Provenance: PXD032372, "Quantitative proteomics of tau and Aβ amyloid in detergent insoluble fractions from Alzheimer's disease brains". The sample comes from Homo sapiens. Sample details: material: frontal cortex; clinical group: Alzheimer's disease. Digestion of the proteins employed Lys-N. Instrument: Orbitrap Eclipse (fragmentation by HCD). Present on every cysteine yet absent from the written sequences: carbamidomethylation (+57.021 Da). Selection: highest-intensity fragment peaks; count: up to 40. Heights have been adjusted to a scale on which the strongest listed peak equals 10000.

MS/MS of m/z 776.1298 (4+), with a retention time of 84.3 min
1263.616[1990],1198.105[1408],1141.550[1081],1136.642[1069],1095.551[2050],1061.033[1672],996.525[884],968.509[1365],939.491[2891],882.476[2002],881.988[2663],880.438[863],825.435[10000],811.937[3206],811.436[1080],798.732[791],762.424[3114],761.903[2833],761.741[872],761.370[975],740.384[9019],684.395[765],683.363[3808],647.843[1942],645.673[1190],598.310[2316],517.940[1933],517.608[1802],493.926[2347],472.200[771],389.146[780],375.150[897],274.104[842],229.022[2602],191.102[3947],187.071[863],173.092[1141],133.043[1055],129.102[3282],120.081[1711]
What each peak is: imm. C(cam) = 133.043; y2-H2O = 173.092; int EG = 187.071; y2 = 191.102; int EGS = 274.104; int SGET = 375.150; int DCI = 389.146; b14+++ = 493.926; b15+++ = 517.608; b15+++ isotope = 517.940; b11++ = 598.310; b19+++ = 645.673; b12++ = 647.843; b13++ = 683.363; b14++ = 740.384; b23+++ = 798.732; b16++ = 825.435; b18++ = 939.491; b21++ = 1061.033
Potential peptides:
- KPRPTRAEGSDVANAVLDGADCIMLSGETA (90%)
Mods: only the fixed ones
Elemental formula: C127H213N39O47S2
Calculated mass: 3100.4917 Da
Source protein: Pyruvate kinase PKM (PKM, P14618)
Organism: Homo sapiens
Observed mass: 3100.490 Da